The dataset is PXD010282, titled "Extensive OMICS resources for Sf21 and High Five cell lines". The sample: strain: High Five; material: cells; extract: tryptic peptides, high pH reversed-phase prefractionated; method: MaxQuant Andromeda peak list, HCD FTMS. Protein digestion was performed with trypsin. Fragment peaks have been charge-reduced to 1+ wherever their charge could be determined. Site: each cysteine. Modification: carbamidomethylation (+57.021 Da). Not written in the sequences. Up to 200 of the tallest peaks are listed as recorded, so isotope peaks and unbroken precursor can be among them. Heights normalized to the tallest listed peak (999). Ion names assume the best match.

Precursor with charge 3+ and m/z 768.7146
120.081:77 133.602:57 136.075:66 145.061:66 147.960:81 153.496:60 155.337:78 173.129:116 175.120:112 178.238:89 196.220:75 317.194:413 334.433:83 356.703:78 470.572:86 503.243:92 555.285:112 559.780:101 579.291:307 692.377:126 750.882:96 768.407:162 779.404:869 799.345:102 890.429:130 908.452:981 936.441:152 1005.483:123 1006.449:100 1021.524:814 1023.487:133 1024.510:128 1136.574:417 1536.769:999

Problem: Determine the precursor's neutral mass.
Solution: It comes to 2303.122 Da, via (m/z − 1.00728) × 3.

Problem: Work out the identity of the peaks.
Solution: y1 175.120, y3 317.194, y5 579.291, y6 692.377, y7 779.404, y8 908.452, y9 1021.524, b9 936.441, b10 1023.487, b11 1136.574, y8-H2O 890.429, b10-H2O 1005.483, b10-NH3 1006.449, b10-H2O++ 503.243, b11-H2O++ 559.780, a2 173.129, SG internal 145.061, immonium F 120.081

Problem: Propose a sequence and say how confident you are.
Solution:
- ISGQVDHQASLM(+15.99)IESLFDAAR (confidence 99%)

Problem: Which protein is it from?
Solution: Maternal protein tudor-like isoform X1 (LOC113498000, A0A7E5VZE7, Trichoplusia ni), residues 27 to 47.